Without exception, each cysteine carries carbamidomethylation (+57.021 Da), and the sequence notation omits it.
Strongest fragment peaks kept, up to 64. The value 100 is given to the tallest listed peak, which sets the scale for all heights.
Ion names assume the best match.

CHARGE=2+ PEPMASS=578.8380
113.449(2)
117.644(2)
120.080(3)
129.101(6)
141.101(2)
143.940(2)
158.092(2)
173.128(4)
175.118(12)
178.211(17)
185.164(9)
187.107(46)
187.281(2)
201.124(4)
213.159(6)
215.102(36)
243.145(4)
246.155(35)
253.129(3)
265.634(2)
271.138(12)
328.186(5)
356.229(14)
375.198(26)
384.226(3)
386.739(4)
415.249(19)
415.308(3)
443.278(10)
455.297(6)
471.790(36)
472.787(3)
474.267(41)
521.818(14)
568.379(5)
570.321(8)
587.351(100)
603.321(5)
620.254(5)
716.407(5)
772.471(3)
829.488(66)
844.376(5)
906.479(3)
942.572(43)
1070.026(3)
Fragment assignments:
- 158.092: y1-NH3
- 175.118: y1
- 185.164: int(VL-CO)
- 187.107: a2
- 213.159: int(VL)
- 215.102: b2
- 246.155: y2
- 328.186: b3
- 356.229: int(LK(gg))
- 375.198: y3
- 415.249: y6^2
- 455.297: int(VLK(gg))
- 471.790: y7^2
- 474.267: y4
- 568.379: int(VLK(gg)L)
- 570.321: b4
- 587.351: y5
- 829.488: y6
- 942.572: y7
Best hit: DVLK(gg)LVEAR, probability 0.99
Formula: C50H89N15O16 | Calculated mass: 1155.6612 Da | Error: +0.2 ppm | Share of listed intensity explained: 79% | Bonds covered: 7 of 8 | From protein: Importin subunit beta-1 (KPNB1, Q14974) | Neutral mass: 1155.661 Da

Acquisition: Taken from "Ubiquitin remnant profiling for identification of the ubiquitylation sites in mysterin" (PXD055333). This one is from Homo sapiens. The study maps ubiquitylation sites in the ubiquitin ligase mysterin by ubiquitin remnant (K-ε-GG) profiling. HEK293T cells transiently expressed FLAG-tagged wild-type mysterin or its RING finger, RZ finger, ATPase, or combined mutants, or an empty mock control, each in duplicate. Conditions of this sample: strain: HEK293T; material: cells; genotype: mysterin RING finger mutant (H4014N) overexpression; extract: K-ε-GG ubiquitin remnant peptide enrichment. Proteins were proteolysed with trypsin. How were the spectra acquired? On Orbitrap Fusion Lumos, using HCD.